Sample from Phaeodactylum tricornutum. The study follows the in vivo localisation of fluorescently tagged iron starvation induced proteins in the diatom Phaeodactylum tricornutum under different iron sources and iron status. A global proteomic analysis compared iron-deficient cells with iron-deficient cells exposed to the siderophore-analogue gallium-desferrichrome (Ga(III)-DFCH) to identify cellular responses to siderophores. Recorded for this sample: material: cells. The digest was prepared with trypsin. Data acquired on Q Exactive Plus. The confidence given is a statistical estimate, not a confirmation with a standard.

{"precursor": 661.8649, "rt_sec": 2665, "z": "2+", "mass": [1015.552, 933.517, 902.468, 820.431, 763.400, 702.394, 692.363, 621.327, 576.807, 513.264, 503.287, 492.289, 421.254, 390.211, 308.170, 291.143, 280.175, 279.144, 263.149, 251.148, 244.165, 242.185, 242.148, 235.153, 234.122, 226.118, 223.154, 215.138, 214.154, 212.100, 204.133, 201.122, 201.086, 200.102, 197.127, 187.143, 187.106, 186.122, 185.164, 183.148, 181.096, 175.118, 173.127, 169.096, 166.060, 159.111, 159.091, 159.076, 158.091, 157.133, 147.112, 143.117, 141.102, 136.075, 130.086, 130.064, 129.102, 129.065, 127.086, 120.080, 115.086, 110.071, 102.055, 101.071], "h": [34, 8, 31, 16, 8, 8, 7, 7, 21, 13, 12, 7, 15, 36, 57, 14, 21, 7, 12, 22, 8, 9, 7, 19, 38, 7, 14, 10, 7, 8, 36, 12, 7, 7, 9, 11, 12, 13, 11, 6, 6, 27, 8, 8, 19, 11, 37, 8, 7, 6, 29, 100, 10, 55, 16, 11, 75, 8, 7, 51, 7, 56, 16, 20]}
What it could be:
- [+57.0215]-IHLAEAQLWGK (70%)
- IH[+57.0215]LAEAQLWGK (10%)
Observed mass: 1321.715 Da
Interpreted peaks (best match): y1 +K (147.112), y2 +G (204.133), y3 +W (390.211), y6 +AQL (702.394), y8 +AE (902.468), y9 +L (1015.552), y10^2+ +H (576.807), b2 +[+57.0215]-IH (308.170), b3 +L (421.254), b4 +A (492.289), b5 +E (621.327), b6 +A (692.363), b7 +Q (820.431), b8 +L (933.517), y1-H2O (129.102), y1-NH3 (130.086), y2-H2O (186.122), y2-NH3 (187.106), a1 (143.117), a2 (280.175), int AQ (200.102), int AE (201.086), int QL-CO (214.154), int HL-CO (223.154), int QL (242.148), int HL (251.148), Q immonium (101.071), E immonium (102.055), H immonium (110.071), W immonium (159.091)